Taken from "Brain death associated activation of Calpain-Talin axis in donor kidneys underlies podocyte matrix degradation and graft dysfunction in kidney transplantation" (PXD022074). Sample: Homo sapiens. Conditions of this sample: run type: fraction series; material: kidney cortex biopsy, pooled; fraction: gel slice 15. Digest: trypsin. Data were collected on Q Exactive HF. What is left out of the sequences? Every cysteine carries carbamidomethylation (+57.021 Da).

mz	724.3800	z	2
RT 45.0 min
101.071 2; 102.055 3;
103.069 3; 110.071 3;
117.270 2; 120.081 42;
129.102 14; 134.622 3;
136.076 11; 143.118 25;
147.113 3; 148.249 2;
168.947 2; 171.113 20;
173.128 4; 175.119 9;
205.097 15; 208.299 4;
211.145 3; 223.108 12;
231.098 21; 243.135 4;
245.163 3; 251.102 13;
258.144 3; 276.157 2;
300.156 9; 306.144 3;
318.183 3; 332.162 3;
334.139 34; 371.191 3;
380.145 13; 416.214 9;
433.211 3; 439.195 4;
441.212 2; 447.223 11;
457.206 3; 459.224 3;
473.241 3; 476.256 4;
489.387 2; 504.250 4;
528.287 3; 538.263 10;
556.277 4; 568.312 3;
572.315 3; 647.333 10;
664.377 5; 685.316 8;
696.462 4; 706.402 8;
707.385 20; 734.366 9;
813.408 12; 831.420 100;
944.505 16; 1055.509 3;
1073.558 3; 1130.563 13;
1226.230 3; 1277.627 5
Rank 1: AVFGELPSGGGTVEK (0.90)
PTMs: none; Calculated mass: 1446.7355 Da; Error: +6.9 ppm; Matched intensity: 66%; Bonds covered: 9 of 14; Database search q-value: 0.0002; From protein: Galactose mutarotase (GALM, Q96C23); Taxon: Homo sapiens; Observed mass: 1446.745 Da; Residues the ladder does not order: A1-V2, G9-V13
Marked peaks: 831.420 -> y9, 120.081 -> imm. F, 334.139 -> int(FGE), 143.118 -> a2, 171.113 -> b2, 944.505 -> y10, 205.097 -> int(FG), 129.102 -> y1-H2O, 1130.563 -> y12, 813.408 -> y9-H2O, 447.223 -> int(FGEL), 647.333 -> y7, 734.366 -> y8, 300.156 -> int(GEL), 416.214 -> y9++, 1277.627 -> y13, 504.250 -> b5, 243.135 -> int(EL), 457.206 -> int(PSGGGT), 318.183 -> b3, 147.113 -> y1, 211.145 -> int(LP), 102.055 -> imm. E, 258.144 -> y2-H2O, 1055.509 -> b12-H2O, 433.211 -> int(VFGE), 1073.558 -> y11, 572.315 -> y6-H2O, 276.157 -> y2